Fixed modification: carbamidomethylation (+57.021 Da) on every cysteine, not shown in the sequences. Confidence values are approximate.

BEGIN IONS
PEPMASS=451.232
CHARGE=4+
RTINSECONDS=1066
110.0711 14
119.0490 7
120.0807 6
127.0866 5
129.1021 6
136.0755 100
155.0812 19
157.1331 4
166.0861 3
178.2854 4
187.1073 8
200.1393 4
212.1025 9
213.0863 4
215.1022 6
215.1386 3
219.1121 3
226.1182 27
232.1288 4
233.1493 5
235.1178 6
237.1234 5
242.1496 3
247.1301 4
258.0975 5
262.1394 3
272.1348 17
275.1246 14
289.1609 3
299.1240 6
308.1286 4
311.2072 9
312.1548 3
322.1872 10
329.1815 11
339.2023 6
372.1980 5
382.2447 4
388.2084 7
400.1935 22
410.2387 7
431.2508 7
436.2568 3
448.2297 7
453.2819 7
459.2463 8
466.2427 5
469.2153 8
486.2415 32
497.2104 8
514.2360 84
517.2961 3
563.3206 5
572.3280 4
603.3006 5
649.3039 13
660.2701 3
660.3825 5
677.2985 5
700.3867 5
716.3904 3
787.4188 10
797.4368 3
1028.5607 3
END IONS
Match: RDQNYPGAIAIHHPNV - almost certain, 99%
Modified residues: none | Molecular formula: C79H120N26O23 | Calculated mass: 1800.9020 Da | Backbone bonds with an ion: 10 of 15 | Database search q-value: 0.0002 | Organism: Achromobacter lyticus | Cleavage: one end was not made by the enzyme
Ions assigned: 110.0711 is Imm-H; 127.0866 is internal PG-CO; 136.0755 is Imm-Y; 155.0812 is internal PG; 212.1025 is internal PN; 215.1022 is y2-NH3; 226.1182 is internal PGA; 232.1288 is y2; 235.1178 is internal HP; 242.1496 is internal GAI; 247.1301 is internal HH-CO; 272.1348 is b2; 275.1246 is internal HH; 312.1548 is y3-NH3; 322.1872 is internal AIH; 329.1815 is y3; 339.2023 is internal PGAI; 372.1980 is a3; 388.2084 is internal IHH; 400.1935 is b3; 410.2387 is internal PGAIA; 448.2297 is y4-H2O; 459.2463 is internal AIHH; 466.2427 is y4; 486.2415 is a4; 497.2104 is b4-NH3; 514.2360 is b4; 603.3006 is y5; 649.3039 is a5; 660.2701 is b5-NH3; 677.2985 is b5; 787.4188 is y7; 1028.5607 is y10

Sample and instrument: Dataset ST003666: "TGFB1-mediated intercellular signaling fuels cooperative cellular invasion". The sample material stems from Homo sapiens. Sample details: material: conditioned medium; strain: leader subpopulation. Digested with trypsin. Instrument: Thermo Orbitrap Fusion Lumos Tribrid; fragmentation: HCD.